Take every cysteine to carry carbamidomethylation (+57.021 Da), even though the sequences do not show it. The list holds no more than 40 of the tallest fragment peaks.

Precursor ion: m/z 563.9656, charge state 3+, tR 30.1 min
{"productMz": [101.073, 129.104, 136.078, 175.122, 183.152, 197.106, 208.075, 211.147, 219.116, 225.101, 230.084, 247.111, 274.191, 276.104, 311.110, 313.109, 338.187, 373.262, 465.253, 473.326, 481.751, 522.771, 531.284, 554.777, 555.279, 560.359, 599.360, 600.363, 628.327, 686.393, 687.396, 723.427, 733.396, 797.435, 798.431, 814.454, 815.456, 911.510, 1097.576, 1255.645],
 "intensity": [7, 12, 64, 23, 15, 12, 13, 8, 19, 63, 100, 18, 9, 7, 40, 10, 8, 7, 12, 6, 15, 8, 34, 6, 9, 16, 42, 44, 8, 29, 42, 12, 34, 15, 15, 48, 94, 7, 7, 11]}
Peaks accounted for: y1 = 175.122, y4 = 473.326, y5 = 560.359, y6 = 723.427, y8 = 911.510, y10 = 1097.576, y12 = 1255.645, y12²⁺ = 628.327, y14²⁺ = 733.396, b2 = 225.101, a2 = 197.106, immonium Y = 136.078
Peptide: SHPLSAGESTYSGIKR
ID confidence: secure, 99%
Also possible: n/a
Modifications: none; Chemical formula: C72H116N22O25; Monoisotopic mass: 1688.8482 Da; Intensity explained: 28%; Cleavages seen: 8 of 15; Neutral mass: 1688.875 Da
Probable second peptide in the scan: YM[+15.9949]QSPEVVR (2+, m/z 562.78): y2 = 274.191, b2 = 311.110, y3 = 373.262, y5 = 599.360, y6 = 686.393, y7 = 814.454

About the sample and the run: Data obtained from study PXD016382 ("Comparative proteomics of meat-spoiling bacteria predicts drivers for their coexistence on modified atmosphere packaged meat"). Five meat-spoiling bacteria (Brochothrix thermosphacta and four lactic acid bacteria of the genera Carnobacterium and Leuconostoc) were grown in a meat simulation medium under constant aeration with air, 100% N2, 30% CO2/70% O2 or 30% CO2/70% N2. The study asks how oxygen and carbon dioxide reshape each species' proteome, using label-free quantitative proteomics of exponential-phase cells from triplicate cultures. Experimental condition: material: bacterial cells; medium: meat simulation medium; time: exponential growth phase. Cleavage enzyme: trypsin. The peptide ions were fragmented by HCD; the mass spectrometer was Q Exactive HF-X.